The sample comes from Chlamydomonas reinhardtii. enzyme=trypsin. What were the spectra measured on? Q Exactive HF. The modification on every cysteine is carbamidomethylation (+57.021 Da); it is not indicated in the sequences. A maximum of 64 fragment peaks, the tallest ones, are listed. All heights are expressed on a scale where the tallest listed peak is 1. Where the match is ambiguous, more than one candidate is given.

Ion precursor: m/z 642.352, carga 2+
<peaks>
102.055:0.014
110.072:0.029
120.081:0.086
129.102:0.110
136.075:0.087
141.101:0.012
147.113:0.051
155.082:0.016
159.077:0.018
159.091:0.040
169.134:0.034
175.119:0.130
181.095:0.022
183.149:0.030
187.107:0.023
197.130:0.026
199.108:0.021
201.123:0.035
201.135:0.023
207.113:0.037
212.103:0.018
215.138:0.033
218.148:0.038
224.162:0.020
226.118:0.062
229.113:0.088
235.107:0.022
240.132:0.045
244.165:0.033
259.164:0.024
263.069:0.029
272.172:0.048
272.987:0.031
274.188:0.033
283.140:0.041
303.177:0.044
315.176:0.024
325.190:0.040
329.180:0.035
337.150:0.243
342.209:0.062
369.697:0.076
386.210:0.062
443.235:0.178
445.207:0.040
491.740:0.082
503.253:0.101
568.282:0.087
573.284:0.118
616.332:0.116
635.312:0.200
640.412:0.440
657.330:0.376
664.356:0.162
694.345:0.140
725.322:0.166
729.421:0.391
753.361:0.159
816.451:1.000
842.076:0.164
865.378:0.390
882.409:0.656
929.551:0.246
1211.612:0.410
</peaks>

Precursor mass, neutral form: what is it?
First m/z − 1.00728, then × 2: 1282.689 Da.

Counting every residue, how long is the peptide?
A total of 11 residues.

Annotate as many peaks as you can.
102.055  a1+
175.119  y1+
199.108  a2+
329.180  int(QLS)
337.150  b3-H2O+
503.253  y4+
616.332  y5+
729.421  y6+
816.451  y7+
929.551  y8+

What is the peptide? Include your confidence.
EPQLSLLQAER
Assignment confidence: 0.98

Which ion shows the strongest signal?
Peak m/z 816.451 -> y7+: the last 7 residues (SLLQAER), charge 1+.

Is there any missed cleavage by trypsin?
The peptide contains none.